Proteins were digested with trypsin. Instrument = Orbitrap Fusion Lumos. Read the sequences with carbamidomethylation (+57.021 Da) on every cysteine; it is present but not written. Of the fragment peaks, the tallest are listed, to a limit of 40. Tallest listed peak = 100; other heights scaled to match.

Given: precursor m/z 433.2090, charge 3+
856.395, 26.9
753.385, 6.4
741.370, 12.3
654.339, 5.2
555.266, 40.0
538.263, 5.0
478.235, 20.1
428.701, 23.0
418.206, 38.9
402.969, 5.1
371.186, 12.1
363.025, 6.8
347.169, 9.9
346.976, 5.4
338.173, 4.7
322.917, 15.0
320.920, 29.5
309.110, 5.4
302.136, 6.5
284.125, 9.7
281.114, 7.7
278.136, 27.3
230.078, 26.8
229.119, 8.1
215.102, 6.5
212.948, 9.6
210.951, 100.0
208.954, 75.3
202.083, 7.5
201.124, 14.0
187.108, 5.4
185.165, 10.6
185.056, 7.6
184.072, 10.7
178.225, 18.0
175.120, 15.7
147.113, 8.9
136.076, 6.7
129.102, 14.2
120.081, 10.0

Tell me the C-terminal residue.
Arginine, i.e. R.

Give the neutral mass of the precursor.
1296.605 Da, which is the difference m/z − 1.00728 multiplied by 3.

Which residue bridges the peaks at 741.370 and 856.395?
The peaks are 115.025 apart, matching aspartate (D) with residue mass 115.027.

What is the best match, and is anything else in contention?
NDIVDSVHAGDR (confidence 99%)

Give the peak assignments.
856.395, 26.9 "y8"
753.385, 6.4 "unknown"
741.370, 12.3 "y7"
654.339, 5.2 "y6"
555.266, 40.0 "y5"
538.263, 5.0 "unknown"
478.235, 20.1 "y9++"
428.701, 23.0 "y8++"
418.206, 38.9 "y4"
402.969, 5.1 "unknown"
371.186, 12.1 "y7++"
363.025, 6.8 "unknown"
347.169, 9.9 "y3"
346.976, 5.4 "unknown"
338.173, 4.7 "unknown"
322.917, 15.0 "unknown"
320.920, 29.5 "unknown"
309.110, 5.4 "unknown"
302.136, 6.5 "int(VDS)"
284.125, 9.7 "int(VDS-H2O)"
281.114, 7.7 "unknown"
278.136, 27.3 "y5++"
230.078, 26.8 "b2"
229.119, 8.1 "unknown"
215.102, 6.5 "unknown"
212.948, 9.6 "unknown"
210.951, 100.0 "unknown"
208.954, 75.3 "unknown"
202.083, 7.5 "a2"
201.124, 14.0 "unknown"
187.108, 5.4 "unknown"
185.165, 10.6 "unknown"
185.056, 7.6 "unknown"
184.072, 10.7 "unknown"
178.225, 18.0 "unknown"
175.120, 15.7 "y1"
147.113, 8.9 "unknown"
136.076, 6.7 "unknown"
129.102, 14.2 "unknown"
120.081, 10.0 "unknown"